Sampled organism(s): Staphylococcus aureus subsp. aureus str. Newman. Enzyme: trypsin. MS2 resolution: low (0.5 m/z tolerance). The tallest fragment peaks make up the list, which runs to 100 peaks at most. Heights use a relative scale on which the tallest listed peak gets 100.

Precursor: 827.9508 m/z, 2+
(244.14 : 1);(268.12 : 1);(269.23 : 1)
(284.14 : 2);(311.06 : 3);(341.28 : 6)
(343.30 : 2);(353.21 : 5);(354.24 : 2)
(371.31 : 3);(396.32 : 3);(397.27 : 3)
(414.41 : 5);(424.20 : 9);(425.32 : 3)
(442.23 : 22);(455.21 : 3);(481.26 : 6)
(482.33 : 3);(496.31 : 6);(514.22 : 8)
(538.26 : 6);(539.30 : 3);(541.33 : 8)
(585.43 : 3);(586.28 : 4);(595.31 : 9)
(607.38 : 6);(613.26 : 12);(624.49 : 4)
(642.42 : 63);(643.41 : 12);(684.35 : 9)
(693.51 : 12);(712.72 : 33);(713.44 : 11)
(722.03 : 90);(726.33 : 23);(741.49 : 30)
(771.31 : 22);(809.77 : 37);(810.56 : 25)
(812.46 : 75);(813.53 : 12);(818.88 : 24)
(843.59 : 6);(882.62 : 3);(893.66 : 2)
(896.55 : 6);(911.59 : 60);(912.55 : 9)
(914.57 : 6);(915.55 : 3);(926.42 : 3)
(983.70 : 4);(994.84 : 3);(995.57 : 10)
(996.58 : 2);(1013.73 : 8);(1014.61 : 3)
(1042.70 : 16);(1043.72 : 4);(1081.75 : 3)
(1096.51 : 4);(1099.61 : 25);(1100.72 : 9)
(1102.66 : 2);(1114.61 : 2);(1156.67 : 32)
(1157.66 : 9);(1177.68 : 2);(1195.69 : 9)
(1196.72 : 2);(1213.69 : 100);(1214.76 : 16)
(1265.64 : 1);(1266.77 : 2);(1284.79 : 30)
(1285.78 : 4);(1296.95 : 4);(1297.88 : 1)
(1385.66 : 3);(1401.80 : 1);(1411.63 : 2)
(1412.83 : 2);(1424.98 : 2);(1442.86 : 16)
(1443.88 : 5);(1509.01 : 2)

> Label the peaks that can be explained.
284.14	y2 +HK
341.28	y3 +G
541.33	y5 +VT
642.42	y6 +T
741.49	y7 +V
812.46	y8 +A
911.59	y9 +V
1042.70	y10 +M
1099.61	y11 +G
1156.67	y12 +G
1213.69	y13 +G
607.38	y13^2+
1284.79	y14 +A
693.51	y15^2+ +T
1442.86	y16 +G
722.03	y16^2+
771.31	y17^2+ +V
371.31	b4
613.26	b8
843.59	b10 +MV
914.57	b11 +A
1013.73	b12 +V
1114.61	b13 +T
624.49	y6-H2O
893.66	y9-H2O
1081.75	y11-H2O
1266.77	y14-H2O
353.21	b4-H2O
481.26	b6-H2O
538.26	b7-H2O
595.31	b8-H2O
726.33	b9-H2O
896.55	b11-H2O
995.57	b12-H2O
343.30	a4
414.41	a5
585.43	a8
424.20	y4-H2O or b5-H2O
442.23	y4 or b5
1195.69	b14-H2O or y13-H2O
818.88	prec-H2O^2+
643.41	y6 M+1
813.53	y8 M+1
912.55	y9 M+1
915.55	b11 M+1
1014.61	b12 M+1
1043.72	y10 M+1
1100.72	y11 M+1
1157.66	y12 M+1
1214.76	y13 M+1
1285.78	y14 M+1
1443.88	y16 M+1

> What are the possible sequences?
IVGTAGGGMVAVTVTGHK (prob. 99%)